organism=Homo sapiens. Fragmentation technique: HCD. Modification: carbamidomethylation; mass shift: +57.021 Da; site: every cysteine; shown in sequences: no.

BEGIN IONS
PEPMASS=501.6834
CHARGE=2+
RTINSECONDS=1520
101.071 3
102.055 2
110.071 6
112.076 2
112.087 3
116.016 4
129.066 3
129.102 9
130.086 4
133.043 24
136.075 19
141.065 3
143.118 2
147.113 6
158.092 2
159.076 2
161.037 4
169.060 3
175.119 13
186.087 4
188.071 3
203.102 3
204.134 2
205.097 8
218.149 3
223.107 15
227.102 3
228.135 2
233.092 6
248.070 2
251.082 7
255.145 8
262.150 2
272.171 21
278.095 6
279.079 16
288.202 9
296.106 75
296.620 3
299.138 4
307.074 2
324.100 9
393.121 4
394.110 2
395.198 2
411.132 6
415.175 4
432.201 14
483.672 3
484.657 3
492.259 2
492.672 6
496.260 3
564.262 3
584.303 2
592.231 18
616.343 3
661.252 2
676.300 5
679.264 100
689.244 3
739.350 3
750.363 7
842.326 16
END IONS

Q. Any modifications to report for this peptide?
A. No, there is none to report.

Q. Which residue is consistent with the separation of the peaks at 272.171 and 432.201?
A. gap=160.030; residue=cysteine (C) with carbamidomethylation; residue mass=160.031

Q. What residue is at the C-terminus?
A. That is arginine (R).

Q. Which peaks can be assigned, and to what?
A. imm R-NH3 = 112.09, a1 = 133.04, imm Y = 136.08, y1-NH3 = 158.09, y1 = 175.12, int. SC = 248.07, y2-NH3 = 255.15, y2 = 272.17, a2 = 296.11, y4 2+ = 296.62, b2 = 324.10, b3-H2O = 393.12, b3 = 411.13, y3-NH3 = 415.18, y3 = 432.20, precursor-H2O 2+ = 492.67, y4 = 592.23, y5-H2O = 661.25, y5 = 679.26, y6 = 842.33

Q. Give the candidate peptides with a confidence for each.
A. CYSCCPR [0.99]

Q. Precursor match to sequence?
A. From the calculated m/z, 501.6831, an error of +0.5 ppm follows.

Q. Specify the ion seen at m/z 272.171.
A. Peak m/z 272.171 -> y2: the last 2 residues (PR), charge 1+.